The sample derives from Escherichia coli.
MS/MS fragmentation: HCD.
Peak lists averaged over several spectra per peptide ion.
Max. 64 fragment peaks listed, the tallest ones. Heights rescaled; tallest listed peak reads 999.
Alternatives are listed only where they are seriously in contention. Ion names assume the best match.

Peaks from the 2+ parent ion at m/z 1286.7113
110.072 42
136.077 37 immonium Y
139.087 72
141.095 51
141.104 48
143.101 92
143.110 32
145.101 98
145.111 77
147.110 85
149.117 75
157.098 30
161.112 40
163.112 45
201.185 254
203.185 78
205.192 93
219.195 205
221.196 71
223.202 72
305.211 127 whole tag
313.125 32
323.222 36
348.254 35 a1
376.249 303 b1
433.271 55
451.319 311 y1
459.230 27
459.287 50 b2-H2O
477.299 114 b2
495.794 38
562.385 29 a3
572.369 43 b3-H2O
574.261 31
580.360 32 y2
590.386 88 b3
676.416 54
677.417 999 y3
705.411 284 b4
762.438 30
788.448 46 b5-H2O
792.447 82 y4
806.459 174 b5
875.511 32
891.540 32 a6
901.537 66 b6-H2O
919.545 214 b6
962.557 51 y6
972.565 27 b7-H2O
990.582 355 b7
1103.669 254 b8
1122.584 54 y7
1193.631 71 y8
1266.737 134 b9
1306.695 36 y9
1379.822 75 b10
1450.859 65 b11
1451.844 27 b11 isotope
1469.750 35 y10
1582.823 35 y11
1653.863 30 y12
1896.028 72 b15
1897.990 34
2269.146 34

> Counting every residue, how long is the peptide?
18 residues.

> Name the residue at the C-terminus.
Lysine, K.

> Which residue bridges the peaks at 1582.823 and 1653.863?
Here the gap is 71.040, a match for alanine (A) with its residue mass of 71.037.

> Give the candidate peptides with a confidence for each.
#1 (+304.21)-ATLDTLALYLAC(+57.02)GIDPEK(+304.21) (99%)

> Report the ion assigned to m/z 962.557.
The ion y6 accounts for m/z 962.557: the last 6 residues (GIDPEK), charge 1+.

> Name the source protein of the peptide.
Tryptophan--tRNA ligase (trpS, P00954), residues 59 to 76.

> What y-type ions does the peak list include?
y1, y2, y3, y4, y6, y7, y8, y9, y10, y11 and y12.